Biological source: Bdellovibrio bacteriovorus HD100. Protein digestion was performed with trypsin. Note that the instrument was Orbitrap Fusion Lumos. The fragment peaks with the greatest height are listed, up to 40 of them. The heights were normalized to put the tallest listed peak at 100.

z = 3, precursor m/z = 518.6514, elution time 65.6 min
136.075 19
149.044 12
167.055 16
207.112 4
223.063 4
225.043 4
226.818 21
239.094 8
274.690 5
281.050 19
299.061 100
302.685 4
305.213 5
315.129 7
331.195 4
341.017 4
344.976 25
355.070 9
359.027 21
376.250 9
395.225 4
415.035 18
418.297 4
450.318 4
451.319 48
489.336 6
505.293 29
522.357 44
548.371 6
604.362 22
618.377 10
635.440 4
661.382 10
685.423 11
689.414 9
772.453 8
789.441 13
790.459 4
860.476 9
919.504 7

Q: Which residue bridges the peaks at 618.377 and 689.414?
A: Between the peaks lies a gap of 71.037, matching alanine (A), for which the residue mass is 71.037.

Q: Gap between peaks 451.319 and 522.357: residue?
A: A residue mass of 71.037, that of alanine (A), matches the observed gap of 71.038.

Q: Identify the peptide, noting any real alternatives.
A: (tmtpro)-LAEATELAK(tmtpro)
Certainty: almost certain, 99%

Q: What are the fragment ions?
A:
451.319 → y1
522.357 → y2
635.440 → y3
418.297 → b1
489.336 → b2
618.377 → b3
689.414 → b4
790.459 → b5
919.504 → b6
772.453 → b5-H2O
305.213 → intact tag
Probable co-eluting peptide: (tmtpro)-AEVGQAQDLGIYAK(tmtpro)/4 at m/z 518.55, with b2 505.293, b3 604.362, b4 661.382, y3 685.423, b5 789.441, b6 860.476